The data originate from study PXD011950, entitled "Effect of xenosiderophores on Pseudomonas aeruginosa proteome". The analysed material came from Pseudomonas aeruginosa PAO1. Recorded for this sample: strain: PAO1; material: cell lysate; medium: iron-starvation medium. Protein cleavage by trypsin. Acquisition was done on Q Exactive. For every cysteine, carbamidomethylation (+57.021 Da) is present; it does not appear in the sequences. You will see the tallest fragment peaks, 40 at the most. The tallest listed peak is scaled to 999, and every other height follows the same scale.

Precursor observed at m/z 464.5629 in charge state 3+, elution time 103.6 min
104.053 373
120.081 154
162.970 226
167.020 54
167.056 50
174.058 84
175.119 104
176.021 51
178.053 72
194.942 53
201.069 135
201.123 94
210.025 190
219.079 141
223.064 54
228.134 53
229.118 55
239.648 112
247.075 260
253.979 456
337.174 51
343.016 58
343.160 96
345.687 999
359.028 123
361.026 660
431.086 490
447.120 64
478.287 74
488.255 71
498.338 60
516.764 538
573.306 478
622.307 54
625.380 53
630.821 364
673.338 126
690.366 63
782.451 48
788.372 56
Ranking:
* MDIGGLDPDRFR | 99%
PTMs: none
Share of listed intensity explained: 59%
Bond coverage: 7 of 11
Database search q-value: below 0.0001
Measured neutral mass: 1390.667 Da
Residues whose order the peaks leave open: G5-D7, P8-D9, R10-F11
Explained peaks:
m/z 104.053: immonium M
m/z 120.081: immonium F
m/z 175.119: y1
m/z 201.123: int DI-CO
m/z 219.079: a2
m/z 228.134: int IGG
m/z 229.118: int DI
m/z 239.648: y3++
m/z 247.075: b2
m/z 337.174: y5-NH3++
m/z 343.160: int DIGG
m/z 345.687: y5++
m/z 478.287: y3
m/z 488.255: y8++
m/z 516.764: y9++
m/z 573.306: y10++
m/z 622.307: y11-NH3++
m/z 630.821: y11++
m/z 673.338: y5-NH3
m/z 690.366: y5
m/z 788.372: y6-NH3